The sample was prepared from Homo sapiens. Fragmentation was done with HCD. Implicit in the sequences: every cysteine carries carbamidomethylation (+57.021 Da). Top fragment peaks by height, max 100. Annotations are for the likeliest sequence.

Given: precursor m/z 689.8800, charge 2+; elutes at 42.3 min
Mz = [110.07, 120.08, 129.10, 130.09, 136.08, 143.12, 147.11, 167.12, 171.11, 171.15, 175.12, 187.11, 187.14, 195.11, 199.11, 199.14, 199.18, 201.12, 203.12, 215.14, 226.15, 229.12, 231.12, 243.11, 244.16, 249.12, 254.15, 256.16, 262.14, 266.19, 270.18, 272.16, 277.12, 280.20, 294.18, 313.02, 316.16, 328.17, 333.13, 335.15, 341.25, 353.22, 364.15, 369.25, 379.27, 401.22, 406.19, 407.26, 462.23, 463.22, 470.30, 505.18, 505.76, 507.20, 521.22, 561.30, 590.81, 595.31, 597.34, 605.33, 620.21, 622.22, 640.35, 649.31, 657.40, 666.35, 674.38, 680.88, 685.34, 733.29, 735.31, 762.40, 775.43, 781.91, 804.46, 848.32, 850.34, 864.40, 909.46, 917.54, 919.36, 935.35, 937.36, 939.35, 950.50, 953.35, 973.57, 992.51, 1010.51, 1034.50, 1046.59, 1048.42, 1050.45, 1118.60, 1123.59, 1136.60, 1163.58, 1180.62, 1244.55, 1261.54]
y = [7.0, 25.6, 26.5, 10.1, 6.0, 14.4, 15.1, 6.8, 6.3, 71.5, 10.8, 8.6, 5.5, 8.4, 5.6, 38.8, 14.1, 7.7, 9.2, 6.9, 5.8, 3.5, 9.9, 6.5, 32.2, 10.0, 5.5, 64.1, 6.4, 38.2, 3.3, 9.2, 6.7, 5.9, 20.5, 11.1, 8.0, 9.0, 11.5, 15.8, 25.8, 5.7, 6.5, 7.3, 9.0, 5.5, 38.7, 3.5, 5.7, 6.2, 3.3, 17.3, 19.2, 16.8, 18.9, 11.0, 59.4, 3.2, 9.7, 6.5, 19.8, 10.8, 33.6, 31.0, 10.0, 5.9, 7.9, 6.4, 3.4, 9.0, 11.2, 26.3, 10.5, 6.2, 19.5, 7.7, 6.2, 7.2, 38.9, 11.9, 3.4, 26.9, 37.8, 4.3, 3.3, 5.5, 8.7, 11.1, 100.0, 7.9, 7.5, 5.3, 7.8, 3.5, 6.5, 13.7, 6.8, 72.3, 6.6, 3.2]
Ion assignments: immonium F at 120.08; y1-18 at 129.10; y1-17 at 130.09; internal GI-28 at 143.12; y1 at 147.11; internal GI at 171.11; a2 at 171.15; internal IT-28 at 187.14; b2 at 199.14; internal IT at 215.14; internal TF at 249.12; internal GIT-18 at 254.15; b3 at 256.16; y2 at 262.14; internal VGI at 270.18; internal GIT at 272.16; a4 at 341.25; b4 at 369.25; y4 at 406.19; b5 at 470.30; y9^2 at 505.76; y5 at 521.22; y11^2 at 590.81; y12^2 at 640.35; y6 at 649.31; precursor-18^2 at 680.88; y7 at 762.40; y8 at 909.46; b9 at 973.57; y9-18 at 992.51; y9 at 1010.51; y10 at 1123.59; y11 at 1180.62
Putative peptide: VVGITFIKDSGDK
Match probability: 99%
PTMs: none
Precursor error: -3.6 ppm
Cleavages seen: 11 of 12
Residues whose order the peaks leave open: S10-G11